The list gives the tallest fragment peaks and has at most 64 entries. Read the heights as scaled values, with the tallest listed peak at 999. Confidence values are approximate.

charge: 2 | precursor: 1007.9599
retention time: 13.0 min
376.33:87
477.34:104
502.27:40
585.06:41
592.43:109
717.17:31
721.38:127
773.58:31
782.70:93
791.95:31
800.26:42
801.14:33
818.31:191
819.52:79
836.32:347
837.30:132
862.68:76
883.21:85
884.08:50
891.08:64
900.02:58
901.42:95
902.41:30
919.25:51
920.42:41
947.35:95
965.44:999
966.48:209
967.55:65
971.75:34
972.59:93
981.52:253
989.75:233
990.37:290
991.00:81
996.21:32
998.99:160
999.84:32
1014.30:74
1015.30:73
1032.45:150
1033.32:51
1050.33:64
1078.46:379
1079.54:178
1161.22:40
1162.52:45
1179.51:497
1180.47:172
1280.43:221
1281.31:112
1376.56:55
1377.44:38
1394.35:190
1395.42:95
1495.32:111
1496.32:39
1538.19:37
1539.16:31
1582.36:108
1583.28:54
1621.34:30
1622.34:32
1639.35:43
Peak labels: 376.33 = y1 +K[TMT6plex]; 477.34 = y2 +T; 592.43 = y3 +D; 721.38 = y4 +E; 965.44 = y6 +ED; 1078.46 = y7 +I; 1179.51 = y8 +T; 1280.43 = y9 +T; 1394.35 = y10 +N; 791.95 = y12²⁺ +ST; 900.02 = y14²⁺ +SE; 1050.33 = b10; 947.35 = y6-H2O; 1376.56 = y10-H2O; 502.27 = b5-H2O; 717.17 = b7-H2O; 919.25 = b9-H2O; 1032.45 = b10-H2O; 818.31 = b8-H2O or y5-H2O; 836.32 = y5 or b8; 998.99 = precursor-H2O²⁺; 966.48 = y6 iso1; 1079.54 = y7 iso1; 1180.47 = y8 iso1; 1281.31 = y9 iso1; 1377.44 = y10-H2O iso1; 1395.42 = y10 iso1
Proposed peptide: ESSESTNTTIEDEDTK[TMT6plex]
Confidence: high
Theoretical neutral mass: 2013.9065 Da | Share of listed intensity explained: 63% | Backbone bonds with an ion: 11 of 15 | Stretches of unproven order: E1-S2, S3-E4, S5-T6, E11-D12

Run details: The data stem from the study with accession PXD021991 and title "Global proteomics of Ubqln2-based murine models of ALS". Species listed for the study: Homo sapiens and Mus musculus. The sample: material: hippocampus; tmt channels: Ubqln2 knockout and wild type littermates mixed; method: TMT10-plex SPS-MS3, Orbitrap Fusion; fraction: 1. Digestion: trypsin. Fragmentation used: CID. MS2 resolution: low (0.5 m/z tolerance).